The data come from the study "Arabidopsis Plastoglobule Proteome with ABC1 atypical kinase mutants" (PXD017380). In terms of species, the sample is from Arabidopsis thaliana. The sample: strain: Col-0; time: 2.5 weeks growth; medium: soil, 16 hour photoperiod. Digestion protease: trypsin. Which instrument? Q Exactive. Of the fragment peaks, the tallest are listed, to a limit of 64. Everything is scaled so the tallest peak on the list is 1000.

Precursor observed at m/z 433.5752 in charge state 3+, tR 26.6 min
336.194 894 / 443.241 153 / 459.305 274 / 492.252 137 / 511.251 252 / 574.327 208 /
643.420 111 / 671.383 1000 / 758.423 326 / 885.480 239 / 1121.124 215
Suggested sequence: QVSVDVPDVKGR [90%]
PTMs: none; Formula: C55H95N17O19; Explained intensity: 79%; Backbone bonds with an ion: 4 of 11; Precursor neutral mass: 1297.704 Da; Order not fixed by the main ion series: Q1-V4, D5-V6, V9-R12
Fragment matches: {"336.194": "y6^2", "443.241": "y8^2", "459.305": "y4", "511.251": "b5-H2O", "574.327": "y5", "671.383": "y6", "885.480": "y8"}